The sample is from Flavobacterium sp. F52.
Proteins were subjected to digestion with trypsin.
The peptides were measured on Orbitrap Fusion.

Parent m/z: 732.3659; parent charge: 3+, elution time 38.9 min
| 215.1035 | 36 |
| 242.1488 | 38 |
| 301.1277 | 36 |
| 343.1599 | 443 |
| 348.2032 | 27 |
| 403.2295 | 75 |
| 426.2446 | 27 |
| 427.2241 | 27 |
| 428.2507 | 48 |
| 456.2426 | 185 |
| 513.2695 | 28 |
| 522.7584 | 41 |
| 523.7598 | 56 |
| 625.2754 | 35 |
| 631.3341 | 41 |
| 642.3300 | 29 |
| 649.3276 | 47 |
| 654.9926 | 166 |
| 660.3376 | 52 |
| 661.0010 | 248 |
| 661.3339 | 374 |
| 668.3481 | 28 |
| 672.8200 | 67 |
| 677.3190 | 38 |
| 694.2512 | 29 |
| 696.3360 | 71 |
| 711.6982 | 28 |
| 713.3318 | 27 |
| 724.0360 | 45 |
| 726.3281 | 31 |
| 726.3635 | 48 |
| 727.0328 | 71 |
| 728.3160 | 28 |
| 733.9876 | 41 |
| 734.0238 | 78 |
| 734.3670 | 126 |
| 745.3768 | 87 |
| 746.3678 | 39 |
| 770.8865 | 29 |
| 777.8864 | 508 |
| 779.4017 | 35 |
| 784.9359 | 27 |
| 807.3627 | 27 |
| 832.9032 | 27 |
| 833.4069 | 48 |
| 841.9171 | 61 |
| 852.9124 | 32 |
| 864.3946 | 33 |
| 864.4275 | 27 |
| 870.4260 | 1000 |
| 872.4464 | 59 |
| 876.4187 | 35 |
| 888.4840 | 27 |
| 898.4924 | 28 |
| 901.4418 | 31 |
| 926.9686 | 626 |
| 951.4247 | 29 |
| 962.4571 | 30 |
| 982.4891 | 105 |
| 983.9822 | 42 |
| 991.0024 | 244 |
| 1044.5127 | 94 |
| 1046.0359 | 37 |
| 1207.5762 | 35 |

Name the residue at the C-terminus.
That is arginine (R).

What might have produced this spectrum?
1) DVQIGQPIHYPAMNIDIDR, 99%

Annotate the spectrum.
y3 (403.2295) | y5 (631.3341) | y6 (745.3768) | y7 (876.4187) | y9 (1044.5127) | y9(2+) (522.7584) | y10 (1207.5762) | y11(2+) (672.8200) | y13(2+) (777.8864) | y14(2+) (841.9171) | y15(2+) (870.4260) | y16(2+) (926.9686) | y17(2+) (991.0024) | y17(3+) (661.0010) | b2 (215.1035) | b3 (343.1599) | b4 (456.2426) | b5 (513.2695) | b12(2+) (660.3376) | y14-18(2+) (832.9032) | y14-17(2+) (833.4069) | y17-17(2+) (982.4891) | a4 (428.2507) | precursor-18(3+) (726.3635) | internal QI (242.1488) | internal HY (301.1277) | internal PIH (348.2032) | y17(3+) 13C (661.3339)